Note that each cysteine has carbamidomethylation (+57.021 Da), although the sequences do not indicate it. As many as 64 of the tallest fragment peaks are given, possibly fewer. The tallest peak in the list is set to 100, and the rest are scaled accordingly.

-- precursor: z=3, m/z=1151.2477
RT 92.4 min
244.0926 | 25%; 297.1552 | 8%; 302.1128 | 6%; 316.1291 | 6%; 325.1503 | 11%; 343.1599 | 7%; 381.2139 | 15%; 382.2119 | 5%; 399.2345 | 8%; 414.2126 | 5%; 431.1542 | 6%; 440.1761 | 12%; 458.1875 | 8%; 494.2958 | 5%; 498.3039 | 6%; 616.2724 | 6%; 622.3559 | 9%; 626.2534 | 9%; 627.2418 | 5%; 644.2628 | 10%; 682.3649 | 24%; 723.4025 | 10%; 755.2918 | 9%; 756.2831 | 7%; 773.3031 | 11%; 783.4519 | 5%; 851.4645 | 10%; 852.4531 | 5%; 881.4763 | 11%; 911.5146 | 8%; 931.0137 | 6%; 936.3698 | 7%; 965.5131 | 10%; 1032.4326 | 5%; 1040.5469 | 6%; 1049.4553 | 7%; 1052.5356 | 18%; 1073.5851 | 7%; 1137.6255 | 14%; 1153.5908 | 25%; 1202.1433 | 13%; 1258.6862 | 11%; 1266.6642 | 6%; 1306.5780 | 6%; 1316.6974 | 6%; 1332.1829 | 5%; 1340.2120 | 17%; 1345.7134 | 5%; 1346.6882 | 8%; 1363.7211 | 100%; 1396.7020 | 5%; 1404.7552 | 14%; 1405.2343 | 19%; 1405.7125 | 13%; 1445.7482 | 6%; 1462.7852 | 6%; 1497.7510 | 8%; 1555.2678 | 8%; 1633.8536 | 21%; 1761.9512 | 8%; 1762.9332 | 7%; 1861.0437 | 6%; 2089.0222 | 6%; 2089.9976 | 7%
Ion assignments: b2+ 244.0926, internal DW 302.1128, internal WE 316.1291, b3-H2O+ 325.1503, b3+ 343.1599, y3+ 381.2139, internal VKGN 399.2345, internal GAWV 414.2126, internal DWE 431.1542, b4-H2O+ 440.1761, b4+ 458.1875, y4+ 494.2958, a5+ 616.2724, y6+ 622.3559, b5-H2O+ 626.2534, b5-NH3+ 627.2418, b5+ 644.2628, y14++ 682.3649, y7+ 723.4025, b6-H2O+ 755.2918, b6-NH3+ 756.2831, b6+ 773.3031, y9+ 851.4645, y18++ 881.4763, y19++ 931.0137, b7+ 936.3698, y10+ 965.5131, b8-NH3+ 1032.4326, b8+ 1049.4553, y11+ 1052.5356, y21++ 1073.5851, y23++ 1137.6255, y12+ 1153.5908, y24++ 1202.1433, y25++ 1258.6862, y13+ 1266.6642, b11+ 1306.5780, y26++ 1340.2120, y14-H2O+ 1345.7134, y14-NH3+ 1346.6882, y14+ 1363.7211, y27++ 1404.7552, y15-NH3+ 1445.7482, y15+ 1462.7852, y28++ 1497.7510, y29++ 1555.2678, y17+ 1633.8536, y18+ 1761.9512, y19+ 1861.0437, b18+ 2089.0222
Candidate sequences:
* ENVDWEYLEGAWVVKGNVPLTSNGATGAISFK (prob. 99%)
PTMs: none
Chemical formula: C157H235N39O49
Explained intensity: 85%
Cleavages seen: 23 of 31
Protein match: Adhesin domain-containing protein (Esi_0024_0144, D8LJ91)
Protein's organism: Ectocarpus siliculosus
Observed mass: 3450.721 Da
Order not shown by the fragments: E1-N2, G10-A11, W12-V13, G16-N17, G24-A25, G27-A28, S30-K32

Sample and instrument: The biological source of the sample is Ectocarpus siliculosus. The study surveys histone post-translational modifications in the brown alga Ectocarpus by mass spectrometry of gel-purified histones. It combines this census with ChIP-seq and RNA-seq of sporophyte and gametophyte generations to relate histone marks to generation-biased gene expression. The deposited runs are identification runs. Sample conditions: strain: Ec32; material: histones from isolated nuclei; extract: acid-extracted histones, SDS-PAGE gel band, protease digest. Proteins were cut into peptides with trypsin. The fragmentation method was HCD, and the measurements were made on Q Exactive HF-X.